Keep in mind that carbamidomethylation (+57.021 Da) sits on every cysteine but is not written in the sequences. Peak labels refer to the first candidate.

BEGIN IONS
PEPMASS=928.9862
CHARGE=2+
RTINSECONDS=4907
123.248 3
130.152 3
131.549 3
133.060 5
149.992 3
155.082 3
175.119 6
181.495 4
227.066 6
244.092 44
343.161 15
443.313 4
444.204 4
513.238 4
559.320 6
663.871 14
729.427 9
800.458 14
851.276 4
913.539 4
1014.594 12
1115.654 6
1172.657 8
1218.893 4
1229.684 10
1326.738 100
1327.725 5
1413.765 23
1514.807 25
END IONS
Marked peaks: 175.119 y(1), 559.320 y(5), 729.427 y(7), 800.458 y(8), 913.539 y(9), 1014.594 y(10), 1115.654 y(11), 1172.657 y(12), 1229.684 y(13), 1326.738 y(14), 663.871 y(14)++, 1413.765 y(15), 1514.807 y(16), 244.092 b(2), 343.161 b(3), 444.204 b(4), 227.066 b(2)-NH3, 155.082 int PG
Sequence: DQVTSPGGTTIAGIAALER
Estimated confidence: confident
Mods: none
Theoretical neutral mass: 1855.9640 Da
Matched intensity: 88%
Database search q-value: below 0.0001
Taxon: Toxoplasma gondii
Precursor neutral mass: 1855.958 Da
Residues the ladder does not order: D1-Q2, G13-I14, A15-E18

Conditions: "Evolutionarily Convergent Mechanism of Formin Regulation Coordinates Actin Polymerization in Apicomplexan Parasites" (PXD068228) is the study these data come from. The material is from Toxoplasma gondii ME49. Recorded for this sample: strain: ME49; extract: in-gel tryptic digest. Proteolysis: trypsin. Note that the instrument was Orbitrap Eclipse.